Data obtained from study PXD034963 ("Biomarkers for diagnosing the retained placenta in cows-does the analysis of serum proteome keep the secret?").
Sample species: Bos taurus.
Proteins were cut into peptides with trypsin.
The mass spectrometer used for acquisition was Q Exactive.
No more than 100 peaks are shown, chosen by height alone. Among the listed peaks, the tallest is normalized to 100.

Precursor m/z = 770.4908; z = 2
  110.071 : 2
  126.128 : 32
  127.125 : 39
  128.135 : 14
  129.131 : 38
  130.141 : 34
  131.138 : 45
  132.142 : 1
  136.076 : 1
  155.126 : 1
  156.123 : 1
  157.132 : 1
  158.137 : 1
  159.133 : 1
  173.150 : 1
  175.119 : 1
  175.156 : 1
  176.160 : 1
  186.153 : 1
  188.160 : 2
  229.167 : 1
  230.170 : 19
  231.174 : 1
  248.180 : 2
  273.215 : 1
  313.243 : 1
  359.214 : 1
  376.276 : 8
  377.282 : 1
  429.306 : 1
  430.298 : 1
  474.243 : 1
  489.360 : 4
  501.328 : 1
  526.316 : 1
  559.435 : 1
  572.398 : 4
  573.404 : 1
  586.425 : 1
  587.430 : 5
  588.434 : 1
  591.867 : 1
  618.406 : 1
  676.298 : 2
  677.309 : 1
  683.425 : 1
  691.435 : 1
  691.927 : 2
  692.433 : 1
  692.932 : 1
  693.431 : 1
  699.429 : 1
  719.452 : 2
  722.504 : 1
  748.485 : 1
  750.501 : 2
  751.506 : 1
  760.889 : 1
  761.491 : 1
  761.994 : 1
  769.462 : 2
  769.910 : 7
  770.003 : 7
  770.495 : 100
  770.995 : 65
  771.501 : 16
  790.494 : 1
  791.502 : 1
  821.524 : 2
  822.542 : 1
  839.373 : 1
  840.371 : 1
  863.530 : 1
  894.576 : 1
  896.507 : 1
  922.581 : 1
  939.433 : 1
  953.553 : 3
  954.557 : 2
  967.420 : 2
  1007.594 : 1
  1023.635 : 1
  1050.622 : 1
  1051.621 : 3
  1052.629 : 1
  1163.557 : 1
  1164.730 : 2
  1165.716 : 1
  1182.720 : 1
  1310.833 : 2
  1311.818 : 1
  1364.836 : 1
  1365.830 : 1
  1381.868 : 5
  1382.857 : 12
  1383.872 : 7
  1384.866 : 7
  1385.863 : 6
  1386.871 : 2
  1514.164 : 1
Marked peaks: 376.276 y1, 489.360 y2, 618.406 y3, 719.452 y4, 790.494 y5, 953.553 y6, 587.430 b1, 750.501 b2, 821.524 b3, 922.581 b4, 1051.621 b5, 526.316 b5^2, 559.435 a1, 722.504 a2, 761.491 precursor-H2O^2, 770.495 precursor^2, 136.076 Y immonium, 230.170 whole tag, 126.128 reporter ion, 127.125 reporter ion, 128.135 reporter ion, 129.131 reporter ion, 130.141 reporter ion, 131.138 reporter ion, 132.142 reporter ion+i, 231.174 whole tag+i, 377.282 y1+i, 588.434 b1+i, 751.506 b2+i, 761.994 precursor-H2O^2+i, 770.995 precursor^2+i, 771.501 precursor^2+2i, 791.502 y5+i, 954.557 y6+i, 1052.629 b5+i
Peptide matches: {"(+229.16)-K(+229.16)YATELK(+229.16)": 0.99}
Modified residues: a TMT 6/10/11-plex tag on the N-terminus, a TMT 6/10/11-plex tag on K1 and a TMT 6/10/11-plex tag on K7
Calculated monoisotopic mass: 1538.9641 Da
Matched intensity: 81%
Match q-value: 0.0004
From protein: Complement component C9 (C9, Q3MHN2)
Protein's organism: Bos taurus
Precursor neutral mass: 1538.967 Da
Residues the ladder does not order: none